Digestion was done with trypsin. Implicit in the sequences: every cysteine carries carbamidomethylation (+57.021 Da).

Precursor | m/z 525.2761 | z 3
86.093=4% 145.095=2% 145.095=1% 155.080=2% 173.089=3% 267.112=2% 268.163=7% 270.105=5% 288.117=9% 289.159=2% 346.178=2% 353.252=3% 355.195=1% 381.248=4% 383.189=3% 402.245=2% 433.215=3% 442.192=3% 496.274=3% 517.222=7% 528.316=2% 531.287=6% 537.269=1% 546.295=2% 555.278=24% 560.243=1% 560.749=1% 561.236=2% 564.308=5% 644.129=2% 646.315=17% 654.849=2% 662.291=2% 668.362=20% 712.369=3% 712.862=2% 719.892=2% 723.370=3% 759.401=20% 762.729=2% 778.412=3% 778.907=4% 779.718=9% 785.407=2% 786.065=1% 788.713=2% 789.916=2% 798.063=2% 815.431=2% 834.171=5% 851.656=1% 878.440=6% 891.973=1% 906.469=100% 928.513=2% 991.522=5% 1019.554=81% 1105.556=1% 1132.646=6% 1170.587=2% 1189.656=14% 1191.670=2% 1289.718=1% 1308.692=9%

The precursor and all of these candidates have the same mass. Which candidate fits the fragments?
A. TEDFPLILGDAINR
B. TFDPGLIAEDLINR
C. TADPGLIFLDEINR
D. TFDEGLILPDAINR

C - TADPGLIFLDEINR. Matched b and y ion counts: 2 for A, 4 for B, 16 for C and 2 for D.

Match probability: 99%
Labelled peaks: 289.16 y2, 402.25 y3, 531.29 y4, 646.32 y5, 759.40 y6, 906.47 y7, 1019.55 y8, 1132.65 y9, 1189.66 y10, 173.09 b2, 288.12 b3, 442.19 b5, 555.28 b6, 668.36 b7, 815.43 b8, 928.51 b9, 155.08 b2-H2O, 270.11 b3-H2O, 537.27 b6-H2O, 145.10 a2, 268.16 int PGL, 381.25 int PGLI, 383.19 int DPGL, 528.32 int PGLIF